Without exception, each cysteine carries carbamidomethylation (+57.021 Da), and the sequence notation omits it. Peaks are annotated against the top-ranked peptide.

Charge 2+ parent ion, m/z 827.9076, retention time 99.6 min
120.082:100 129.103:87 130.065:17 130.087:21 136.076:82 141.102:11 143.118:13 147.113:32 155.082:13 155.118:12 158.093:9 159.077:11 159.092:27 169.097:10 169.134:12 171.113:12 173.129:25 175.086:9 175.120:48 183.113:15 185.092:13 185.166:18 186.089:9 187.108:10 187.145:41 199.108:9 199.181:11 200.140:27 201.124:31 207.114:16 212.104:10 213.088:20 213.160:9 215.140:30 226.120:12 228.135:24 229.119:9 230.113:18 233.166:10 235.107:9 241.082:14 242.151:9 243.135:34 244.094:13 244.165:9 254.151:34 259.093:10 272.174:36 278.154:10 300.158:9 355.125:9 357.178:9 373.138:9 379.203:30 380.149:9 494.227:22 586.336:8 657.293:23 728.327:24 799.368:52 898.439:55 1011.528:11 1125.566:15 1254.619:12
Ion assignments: 129.10 = y1-H2O | 130.09 = y1-NH3 | 136.08 = Imm-Y | 147.11 = y1 | 159.08 = b2 | 242.15 = int VAA | 244.17 = a3 | 254.15 = b3-H2O | 278.15 = y2 | 355.13 = int EEN-H2O | 357.18 = int ENI | 373.14 = int EEN | 379.20 = y3 | 380.15 = int YDT | 494.23 = y4 | 657.29 = y5 | 728.33 = y6 | 799.37 = y7 | 898.44 = y8 | 1011.53 = y9 | 1125.57 = y10 | 1254.62 = y11
Match: ASLEENIVAAYDTMK
P(correct): 99%
Formula: C71H115N17O26S; Calculated monoisotopic mass: 1653.7920 Da; Share of listed intensity explained: 42%; Cleavages seen: 12 of 14; Taxon: Kuenenia stuttgartiensis; Neutral mass: 1653.801 Da

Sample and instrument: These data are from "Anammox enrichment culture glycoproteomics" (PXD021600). The study covers Candidatus Kuenenia stuttgartensis and Candidatus Brocadia sapporoensis. The sample: material: enrichment culture biomass. Proteins were subjected to digestion with trypsin. The peptide ions were fragmented by HCD; the mass spectrometer was Q Exactive.